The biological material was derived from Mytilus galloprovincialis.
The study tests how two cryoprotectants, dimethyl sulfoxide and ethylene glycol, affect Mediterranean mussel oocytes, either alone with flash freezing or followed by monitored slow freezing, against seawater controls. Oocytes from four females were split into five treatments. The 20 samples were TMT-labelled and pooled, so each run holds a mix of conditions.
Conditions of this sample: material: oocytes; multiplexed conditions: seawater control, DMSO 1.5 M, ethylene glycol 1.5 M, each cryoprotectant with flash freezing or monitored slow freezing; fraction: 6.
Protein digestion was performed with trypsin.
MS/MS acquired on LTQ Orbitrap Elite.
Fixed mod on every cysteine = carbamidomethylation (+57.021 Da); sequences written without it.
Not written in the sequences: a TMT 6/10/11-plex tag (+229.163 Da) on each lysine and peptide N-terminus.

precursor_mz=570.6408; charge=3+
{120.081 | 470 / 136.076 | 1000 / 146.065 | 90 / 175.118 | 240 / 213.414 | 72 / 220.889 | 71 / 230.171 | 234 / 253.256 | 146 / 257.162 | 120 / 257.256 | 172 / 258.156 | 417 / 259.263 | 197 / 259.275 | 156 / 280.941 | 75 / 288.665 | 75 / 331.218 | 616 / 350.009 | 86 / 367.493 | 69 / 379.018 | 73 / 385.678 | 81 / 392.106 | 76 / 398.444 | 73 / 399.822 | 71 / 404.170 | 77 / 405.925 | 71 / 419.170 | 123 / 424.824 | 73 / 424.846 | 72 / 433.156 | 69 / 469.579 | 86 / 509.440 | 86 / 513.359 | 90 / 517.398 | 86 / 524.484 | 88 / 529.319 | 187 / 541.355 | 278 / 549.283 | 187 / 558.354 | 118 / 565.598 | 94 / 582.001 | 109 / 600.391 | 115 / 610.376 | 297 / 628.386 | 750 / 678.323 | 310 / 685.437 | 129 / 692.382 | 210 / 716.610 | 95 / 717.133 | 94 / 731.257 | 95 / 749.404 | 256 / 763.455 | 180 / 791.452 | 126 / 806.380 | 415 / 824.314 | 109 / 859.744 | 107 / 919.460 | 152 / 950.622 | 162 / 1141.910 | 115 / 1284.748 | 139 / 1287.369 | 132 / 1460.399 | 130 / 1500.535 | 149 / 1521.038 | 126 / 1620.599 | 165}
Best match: TPISYLQELCTR (confidence 99%)
Elemental formula: C72[13C]4H125N18[15N]O23S; Calculated monoisotopic mass: 1708.9021 Da; Explained intensity: 50%; Backbone bonds with an ion: 8 of 11; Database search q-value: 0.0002; From protein: MG_TARBP2 (A0A140H124); Residues: 8-19
Matched peaks:
Imm-Y	136.076
y1	175.118
whole tag	230.171
y2-H2O	258.156
b1	331.218
y3-NH3	419.170
a3	513.359
b3	541.355
y4	549.283
a4	600.391
b4-H2O	610.376
b4	628.386
y5	678.323
a5	763.455
b5	791.452
y6	806.380
y7	919.460
Apparently also in the isolation window: LGEYGFQNALIVR (3+, m/z 570.32): b3 529.319, y6 685.437, b4 692.382, b5 749.404